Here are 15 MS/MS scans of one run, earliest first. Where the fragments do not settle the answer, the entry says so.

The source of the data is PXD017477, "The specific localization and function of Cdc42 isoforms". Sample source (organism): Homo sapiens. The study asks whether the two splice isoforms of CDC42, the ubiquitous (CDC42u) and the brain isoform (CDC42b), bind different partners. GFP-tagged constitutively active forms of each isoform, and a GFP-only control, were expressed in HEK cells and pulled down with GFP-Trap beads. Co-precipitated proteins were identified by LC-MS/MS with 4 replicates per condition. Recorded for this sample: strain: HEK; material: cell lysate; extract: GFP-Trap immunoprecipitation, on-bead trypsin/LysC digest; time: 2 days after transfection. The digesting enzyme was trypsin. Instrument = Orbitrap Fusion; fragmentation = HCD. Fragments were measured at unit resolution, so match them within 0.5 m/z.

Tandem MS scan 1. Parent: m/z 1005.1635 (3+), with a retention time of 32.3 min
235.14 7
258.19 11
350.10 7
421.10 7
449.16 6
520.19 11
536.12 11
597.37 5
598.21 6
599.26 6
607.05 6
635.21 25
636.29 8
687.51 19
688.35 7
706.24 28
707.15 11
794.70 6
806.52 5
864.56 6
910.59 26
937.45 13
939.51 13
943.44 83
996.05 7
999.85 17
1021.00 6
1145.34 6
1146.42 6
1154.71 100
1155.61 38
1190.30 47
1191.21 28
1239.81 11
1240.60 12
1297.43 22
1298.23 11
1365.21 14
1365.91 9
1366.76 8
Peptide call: GEPHDVAPNGPSAGGLAIPQSSSSSSRPPTR
Assignment confidence: 90%
Other candidates: none found
Modifications: none
Protein match: Serine/threonine-protein kinase PAK 4 (PAK4, O96013)
Species: Homo sapiens
Neutral mass: 3012.469 Da
Order taken from the database: G1-E2, P8-G14, G15-L16, A17-I18, P19-R31
Peak identities: y2-H2O = 258.19; b4 = 421.10; y15³⁺ = 520.19; b5 = 536.12; b6 = 635.21; b6+i = 636.29; y13²⁺ = 687.51; b7 = 706.24; b7+i = 707.15; y17²⁺ = 864.56; y29³⁺ = 943.44; y24²⁺ = 1154.71; y25²⁺ = 1190.30; y26²⁺ = 1239.81; y27²⁺ = 1297.43; y28²⁺ = 1365.91

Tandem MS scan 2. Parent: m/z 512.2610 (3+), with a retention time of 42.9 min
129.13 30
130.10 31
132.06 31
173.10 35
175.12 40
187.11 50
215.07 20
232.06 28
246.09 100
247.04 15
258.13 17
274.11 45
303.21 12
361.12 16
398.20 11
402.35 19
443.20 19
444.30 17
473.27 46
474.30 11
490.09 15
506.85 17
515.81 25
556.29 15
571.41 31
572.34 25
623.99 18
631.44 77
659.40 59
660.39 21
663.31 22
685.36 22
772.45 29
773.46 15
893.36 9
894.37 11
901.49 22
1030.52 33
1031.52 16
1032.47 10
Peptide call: SWCQEELSVAVKR
Assignment confidence: 90%
Other candidates: none found
Protein match: Stalled ribosome sensor GCN1 (GCN1, Q92616)
Species: Homo sapiens
Neutral mass: 1533.761 Da
Peak identities: y1 = 175.12; a2 = 246.09; y7³⁺ = 258.13; b2 = 274.11; y2 = 303.21; y3 = 402.35; y4 = 473.27; y4+i = 474.30; y9²⁺ = 515.81; y5 = 572.34; y11²⁺ = 631.44; y6 = 659.40; y6+i = 660.39; y7 = 772.45; y7+i = 773.46; y8 = 901.49; y9 = 1030.52; y9+i = 1031.52

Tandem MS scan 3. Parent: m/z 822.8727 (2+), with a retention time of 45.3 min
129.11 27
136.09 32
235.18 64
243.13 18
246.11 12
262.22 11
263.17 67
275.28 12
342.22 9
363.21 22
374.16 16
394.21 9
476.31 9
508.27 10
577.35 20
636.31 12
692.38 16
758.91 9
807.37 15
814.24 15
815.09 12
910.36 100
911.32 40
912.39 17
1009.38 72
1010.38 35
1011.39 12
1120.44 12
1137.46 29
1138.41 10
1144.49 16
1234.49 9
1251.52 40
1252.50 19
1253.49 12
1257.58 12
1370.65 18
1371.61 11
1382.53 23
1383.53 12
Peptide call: VYMNQVCDDTITSR
Assignment confidence: 90%
Other candidates: none found
Protein match: Armadillo repeat-containing X-linked protein 3 (ARMCX3, Q9UH62)
Species: Homo sapiens
Neutral mass: 1643.731 Da
Peak identities: immonium Y = 136.09; a2 = 235.18; b2-NH3 = 246.11; y2 = 262.22; b2 = 263.17; y3 = 363.21; b3 = 394.21; y4 = 476.31; b4 = 508.27; y5 = 577.35; b5 = 636.31; y6 = 692.38; y7 = 807.37; y8 = 910.36; y8+i = 911.32; y9 = 1009.38; y9+i = 1010.38; y10-NH3 = 1120.44; y10 = 1137.46; y10+i = 1138.41; y11-NH3 = 1234.49; y11 = 1251.52; y11+i = 1252.50; y12 = 1382.53

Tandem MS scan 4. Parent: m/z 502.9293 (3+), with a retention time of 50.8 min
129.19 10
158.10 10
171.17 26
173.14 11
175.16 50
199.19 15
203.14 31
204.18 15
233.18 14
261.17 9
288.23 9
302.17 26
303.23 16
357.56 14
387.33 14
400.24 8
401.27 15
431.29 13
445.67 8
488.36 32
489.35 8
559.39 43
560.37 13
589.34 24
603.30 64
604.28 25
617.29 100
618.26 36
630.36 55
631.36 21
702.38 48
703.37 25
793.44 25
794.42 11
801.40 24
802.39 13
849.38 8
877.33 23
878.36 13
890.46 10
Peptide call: REDCLPYAATVLR
Assignment confidence: 90%
Other candidates: none found
Protein match: Tubulin-specific chaperone D (TBCD, Q9BTW9)
Species: Homo sapiens
Neutral mass: 1505.766 Da
Peak identities: a1 = 129.19; y1-NH3 = 158.10; y1 = 175.16; y2 = 288.23; b6²⁺ = 357.56; y3 = 387.33; b3 = 401.27; y8²⁺ = 445.67; y4 = 488.36; y4+i = 489.35; y5 = 559.39; y5+i = 560.37; a5 = 589.34; b5 = 617.29; b5+i = 618.26; y6 = 630.36; y6+i = 631.36; y7 = 793.44; y7+i = 794.42; b7 = 877.33; b7+i = 878.36; y8 = 890.46

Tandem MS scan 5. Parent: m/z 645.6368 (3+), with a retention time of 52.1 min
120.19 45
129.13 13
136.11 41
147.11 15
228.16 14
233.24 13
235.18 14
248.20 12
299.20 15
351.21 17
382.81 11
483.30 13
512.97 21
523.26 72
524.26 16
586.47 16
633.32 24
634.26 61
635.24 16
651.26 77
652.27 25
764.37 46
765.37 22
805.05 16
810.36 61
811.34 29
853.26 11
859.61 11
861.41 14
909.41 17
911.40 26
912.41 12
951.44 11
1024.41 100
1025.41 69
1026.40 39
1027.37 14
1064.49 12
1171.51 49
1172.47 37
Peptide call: YYRPTEVDFLQGDCTK
Assignment confidence: 90%
Other candidates: none found
Protein match: GDP-mannose 4,6 dehydratase (GMDS, O60547)
Species: Homo sapiens
Neutral mass: 1933.889 Da
Peak identities: immonium F = 120.19; y1-H2O = 129.13; immonium Y = 136.11; y1 = 147.11; y2 = 248.20; a2 = 299.20; y3 = 351.21; y7²⁺ = 382.81; b3 = 483.30; b8²⁺ = 512.97; y5 = 523.26; y5+i = 524.26; b9²⁺ = 586.47; y6-H2O = 633.32; y6 = 651.26; y6+i = 652.27; y7 = 764.37; y7+i = 765.37; y14²⁺ = 805.05; b6 = 810.36; b6+i = 811.34; b7 = 909.41; y8 = 911.40; y8+i = 912.41; b8 = 1024.41; b8+i = 1025.41; b9 = 1171.51; b9+i = 1172.47

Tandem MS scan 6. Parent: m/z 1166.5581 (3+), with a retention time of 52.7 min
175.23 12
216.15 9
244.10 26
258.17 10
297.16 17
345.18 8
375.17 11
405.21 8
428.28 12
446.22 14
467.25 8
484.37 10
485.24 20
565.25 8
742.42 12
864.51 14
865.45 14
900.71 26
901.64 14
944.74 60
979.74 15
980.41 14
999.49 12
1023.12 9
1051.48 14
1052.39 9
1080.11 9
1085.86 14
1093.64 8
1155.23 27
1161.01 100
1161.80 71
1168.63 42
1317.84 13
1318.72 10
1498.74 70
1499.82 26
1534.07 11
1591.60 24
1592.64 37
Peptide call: NETSAPFKERPTPSLNNNCTTSEDSLVLYNR
Assignment confidence: 90%
Other candidates: none found
Protein match: Bifunctional glutamate/proline--tRNA ligase (EPRS1, P07814)
Species: Homo sapiens
Neutral mass: 3496.652 Da
Peak identities: y1 = 175.23; a2 = 216.15; b2 = 244.10; b3 = 345.18; b5-H2O = 485.24; y4 = 565.25; y7 = 864.51; y8 = 979.74; b18²⁺ or y26³⁺ = 999.49; y27³⁺ = 1023.12; b19²⁺ = 1051.48; y29³⁺ = 1085.86; precursor-H2O³⁺ = 1161.01; b24²⁺ = 1317.84; y27²⁺ = 1534.07

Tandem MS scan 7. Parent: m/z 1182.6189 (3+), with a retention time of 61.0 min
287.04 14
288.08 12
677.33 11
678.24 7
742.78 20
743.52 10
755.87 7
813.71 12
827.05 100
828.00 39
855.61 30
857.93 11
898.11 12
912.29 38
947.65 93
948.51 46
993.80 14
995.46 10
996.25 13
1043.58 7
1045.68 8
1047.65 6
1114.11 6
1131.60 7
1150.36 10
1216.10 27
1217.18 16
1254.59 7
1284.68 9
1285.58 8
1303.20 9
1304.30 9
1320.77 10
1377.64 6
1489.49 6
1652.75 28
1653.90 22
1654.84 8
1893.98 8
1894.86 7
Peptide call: ARGAPSPGVLGPHASEPQLAPPACTPAAPAVPGPPGPR
Assignment confidence: 90%
Other candidates: none found
Protein match: Serine/threonine-protein kinase PAK 4 (PAK4, O96013)
Species: Homo sapiens
Neutral mass: 3544.835 Da
Peak identities: y7 = 677.33; b16²⁺ = 742.78; y18²⁺ = 827.05; b18²⁺ = 855.61; b19²⁺ = 912.29; b20²⁺ = 947.65; b21²⁺ = 996.25; b12-NH3 = 1043.58; b24²⁺ = 1131.60; y14 = 1284.68; y14+i = 1285.58; y28²⁺ = 1320.77; y18 = 1652.75; y18+i = 1653.90; b20 = 1893.98; b20+i = 1894.86

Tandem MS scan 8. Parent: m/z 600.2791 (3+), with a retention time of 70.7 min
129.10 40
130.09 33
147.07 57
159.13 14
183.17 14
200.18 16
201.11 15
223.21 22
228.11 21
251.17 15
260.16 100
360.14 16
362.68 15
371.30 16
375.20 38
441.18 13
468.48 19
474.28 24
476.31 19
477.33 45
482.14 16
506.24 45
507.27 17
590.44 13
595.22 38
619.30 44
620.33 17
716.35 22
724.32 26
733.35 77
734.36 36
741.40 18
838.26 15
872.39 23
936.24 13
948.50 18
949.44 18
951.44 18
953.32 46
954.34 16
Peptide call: NLHDDSCYCKVNFIK
Assignment confidence: 90%
Other candidates: none found
Protein match: Oxysterol-binding protein-related protein 3 (OSBPL3, Q9H4L5)
Species: Homo sapiens
Neutral mass: 1797.815 Da
Peak identities: y1-H2O = 129.10; y1 = 147.07; b3²⁺ = 183.17; a2 = 200.18; b2 = 228.11; y2 = 260.16; y6²⁺ = 375.20; b10²⁺ = 590.44; b5 = 595.22; y5 = 620.33

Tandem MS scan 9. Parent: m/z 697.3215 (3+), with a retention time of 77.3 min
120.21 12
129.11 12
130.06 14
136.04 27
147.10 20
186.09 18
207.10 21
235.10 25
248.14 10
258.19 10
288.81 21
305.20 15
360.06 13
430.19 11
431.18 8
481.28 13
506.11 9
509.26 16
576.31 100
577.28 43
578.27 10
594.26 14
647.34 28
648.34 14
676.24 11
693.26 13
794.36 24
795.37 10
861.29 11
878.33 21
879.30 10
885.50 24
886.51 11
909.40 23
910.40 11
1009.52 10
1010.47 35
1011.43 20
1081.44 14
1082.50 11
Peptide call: YAACNAVGQMATDFAPGFQK
Assignment confidence: 90%
Other candidates: none found
Protein match: Importin-5 (IPO5, O00410)
Species: Homo sapiens
Neutral mass: 2088.943 Da
Peak identities: y1-H2O = 129.11; y1-NH3 = 130.06; immonium Y = 136.04; y1 = 147.10; a2 = 207.10; b2 = 235.10; y2-NH3 = 258.19; y5²⁺ = 288.81; b5-NH3 = 506.11; y5 = 576.31; y5+i = 577.28; b6 = 594.26; y6 = 647.34; y6+i = 648.34; b7-NH3 = 676.24; b7 = 693.26; y7 = 794.36; y7+i = 795.37; b9-NH3 = 861.29; b9 = 878.33; b9+i = 879.30; y8 = 909.40; y8+i = 910.40; b10 = 1009.52; y9 = 1010.47; y9+i = 1011.43; y10 = 1081.44; y10+i = 1082.50

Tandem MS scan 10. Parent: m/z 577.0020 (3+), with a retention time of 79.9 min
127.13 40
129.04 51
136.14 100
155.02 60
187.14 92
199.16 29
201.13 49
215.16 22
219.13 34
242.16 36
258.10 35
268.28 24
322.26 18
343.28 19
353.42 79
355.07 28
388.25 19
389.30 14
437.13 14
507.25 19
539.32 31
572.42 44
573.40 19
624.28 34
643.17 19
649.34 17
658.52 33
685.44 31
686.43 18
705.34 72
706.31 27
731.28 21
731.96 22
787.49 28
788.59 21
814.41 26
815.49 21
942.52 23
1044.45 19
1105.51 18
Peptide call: GPIEQVYQEIAILKK
Assignment confidence: 99%
Other candidates: none found
Modifications: none
Protein match: Calcium/calmodulin-dependent protein kinase kinase 2 (CAMKK2, Q96RR4)
Species: Homo sapiens
Neutral mass: 1727.984 Da
Order taken from the database: G1-P2, Q5-V6, A11-I12, L13-K15
Peak identities: a2 = 127.13; y1-H2O = 129.04; immonium Y = 136.14; b2 = 155.02; b4²⁺ = 199.16; y2-NH3 = 258.10; y6²⁺ = 343.28; y3 = 388.25; b5-H2O = 507.25; y5 = 572.42; y5+i = 573.40; b6 = 624.28; y6 = 685.44; y12²⁺ = 731.28; b7 = 787.49; y7 = 814.41; y8 = 942.52; b9 = 1044.45; y9 = 1105.51

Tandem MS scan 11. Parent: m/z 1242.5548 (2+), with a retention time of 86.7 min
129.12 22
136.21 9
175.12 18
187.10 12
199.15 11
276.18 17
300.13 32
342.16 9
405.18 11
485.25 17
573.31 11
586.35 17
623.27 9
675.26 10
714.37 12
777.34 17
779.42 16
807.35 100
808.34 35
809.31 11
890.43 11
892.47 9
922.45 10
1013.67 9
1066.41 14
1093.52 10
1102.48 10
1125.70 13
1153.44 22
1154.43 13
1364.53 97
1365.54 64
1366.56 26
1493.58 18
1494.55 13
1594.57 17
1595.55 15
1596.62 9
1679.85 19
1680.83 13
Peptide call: GELLGCFGLTEPNSGSDPSSMETR
Assignment confidence: 90%
Other candidates: none found
Protein match: Glutaryl-CoA dehydrogenase, mitochondrial (GCDH, Q92947)
Species: Homo sapiens
Neutral mass: 2483.095 Da
Peak identities: y1 = 175.12; b2 = 187.10; y2 = 276.18; b3 = 300.13; y3 = 405.18; b6 = 573.31; y5 = 623.27; b8 = 777.34; y7 = 807.35; y7+i = 808.34; b9 = 890.43; y8 = 922.45; y10 = 1066.41; b11-H2O = 1102.48; y11 = 1153.44; y11+i = 1154.43; y13 = 1364.53; y13+i = 1365.54; y14 = 1493.58; y14+i = 1494.55; y15 = 1594.57; y15+i = 1595.55

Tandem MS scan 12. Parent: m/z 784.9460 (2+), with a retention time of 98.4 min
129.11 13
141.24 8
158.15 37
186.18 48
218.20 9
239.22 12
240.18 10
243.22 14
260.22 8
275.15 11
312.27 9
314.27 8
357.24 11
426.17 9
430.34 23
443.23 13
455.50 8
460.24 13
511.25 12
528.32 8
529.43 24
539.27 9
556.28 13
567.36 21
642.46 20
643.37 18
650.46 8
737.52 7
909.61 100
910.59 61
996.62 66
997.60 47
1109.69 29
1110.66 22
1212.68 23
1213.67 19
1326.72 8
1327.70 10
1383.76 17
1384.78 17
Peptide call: NAGNCLSPAVIVGLLK
Assignment confidence: 90%
Other candidates: none found
Protein match: D-3-phosphoglycerate dehydrogenase (PHGDH, O43175)
Species: Homo sapiens
Neutral mass: 1567.877 Da
Peak identities: y1-H2O = 129.11; a2 = 158.15; b2 = 186.18; y2-NH3 or b3 = 243.22; y2 = 260.22; b4 = 357.24; y4 = 430.34; b5-NH3 = 443.23; y9²⁺ = 455.50; b5 = 460.24; y5 = 529.43; b6-NH3 = 556.28; y6 = 642.46; y9 = 909.61; y9+i = 910.59; y10 = 996.62; y10+i = 997.60; y11 = 1109.69; y11+i = 1110.66; y12 = 1212.68; y12+i = 1213.67; y13 = 1326.72; y14 = 1383.76; y14+i = 1384.78

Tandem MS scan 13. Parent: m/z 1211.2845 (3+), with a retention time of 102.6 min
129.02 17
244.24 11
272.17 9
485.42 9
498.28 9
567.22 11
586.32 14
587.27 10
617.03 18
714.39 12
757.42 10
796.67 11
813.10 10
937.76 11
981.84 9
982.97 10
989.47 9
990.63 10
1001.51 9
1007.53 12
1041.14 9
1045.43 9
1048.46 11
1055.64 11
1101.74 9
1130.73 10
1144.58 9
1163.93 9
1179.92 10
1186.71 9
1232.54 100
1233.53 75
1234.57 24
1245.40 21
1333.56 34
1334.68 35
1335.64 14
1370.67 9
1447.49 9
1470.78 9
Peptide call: LSEMSVTLLRDPSMSPLGVATLTPSSTCPSLVEGR
Assignment confidence: 60%
Other candidates: none found
Neutral mass: 3630.832 Da
Peak identities: y12²⁺ = 617.03; y7 = 757.42; b19²⁺ = 1007.53; y10 = 1048.46; y32³⁺ or y22²⁺ = 1101.74; y33³⁺ = 1144.58; y12 = 1232.54; y12+i = 1233.53; y13 = 1333.56; y13+i = 1334.68

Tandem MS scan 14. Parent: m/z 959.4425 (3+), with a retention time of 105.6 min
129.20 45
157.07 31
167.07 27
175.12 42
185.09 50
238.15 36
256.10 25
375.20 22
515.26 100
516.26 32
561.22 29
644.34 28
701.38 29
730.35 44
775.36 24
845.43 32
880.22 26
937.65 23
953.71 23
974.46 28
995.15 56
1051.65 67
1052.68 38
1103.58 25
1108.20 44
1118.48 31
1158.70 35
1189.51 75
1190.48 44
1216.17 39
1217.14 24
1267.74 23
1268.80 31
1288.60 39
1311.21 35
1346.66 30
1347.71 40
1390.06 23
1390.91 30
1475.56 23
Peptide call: PSASCDTLLDDIEDIVSQEDSKPQDR
Assignment confidence: 90%
Other candidates: none found
Protein match: Threonylcarbamoyladenosine tRNA methylthiotransferase (CDKAL1, Q5VV42)
Species: Homo sapiens
Neutral mass: 2875.306 Da
Peak identities: a2 or y1-H2O = 157.07; b2-H2O = 167.07; y1 = 175.12; b2 = 185.09; b3-H2O = 238.15; b3 = 256.10; y4 = 515.26; y4+i = 516.26; b6 = 561.22; y12²⁺ or y18³⁺ = 701.38; y6 = 730.35; b8 = 775.36; y7 = 845.43; y15²⁺ = 880.22; y16²⁺ = 937.65; precursor-H2O³⁺ = 953.71; y8 = 974.46; y17²⁺ = 995.15; y18²⁺ = 1051.65; y19²⁺ = 1108.20; b11 = 1118.48; y20²⁺ = 1158.70; y10 = 1189.51; y10+i = 1190.48; y21²⁺ = 1216.17; y22²⁺ = 1267.74; y11 = 1288.60; y23²⁺ = 1311.21; y24²⁺ = 1346.66; y25²⁺ = 1390.06; b14 = 1475.56

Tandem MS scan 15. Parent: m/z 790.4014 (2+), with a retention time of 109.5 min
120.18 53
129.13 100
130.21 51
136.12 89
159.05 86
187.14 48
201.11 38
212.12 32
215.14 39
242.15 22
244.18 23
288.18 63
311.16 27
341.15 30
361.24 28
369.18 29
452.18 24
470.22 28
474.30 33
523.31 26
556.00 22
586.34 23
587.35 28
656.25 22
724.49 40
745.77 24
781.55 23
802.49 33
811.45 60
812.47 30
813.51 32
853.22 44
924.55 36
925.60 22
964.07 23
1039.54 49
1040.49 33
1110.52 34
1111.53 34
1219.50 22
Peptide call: (pyro)-QAWTADISHLLWR
Assignment confidence: 99%
Other candidates: none found
Modifications: cyclisation to pyroglutamate on the N-terminus
Protein match: Puratrophin-1 (PLEKHG4, Q58EX7)
Species: Homo sapiens
Neutral mass: 1578.788 Da
Order taken from the database: Q1-W3, W12-R13
Peak identities: immonium W = 159.05; a3 = 341.15; y2 = 361.24; b3 = 369.18; b4-H2O = 452.18; b4 = 470.22; y3 = 474.30; b5-H2O = 523.31; y9²⁺ = 556.00; y4 = 587.35; b6 = 656.25; y5 = 724.49; precursor-H2O²⁺ = 781.55; y6 = 811.45; y6+i = 812.47; y7 = 924.55; y7+i = 925.60; y8 = 1039.54; y8+i = 1040.49; y9 = 1110.52; b11 = 1219.50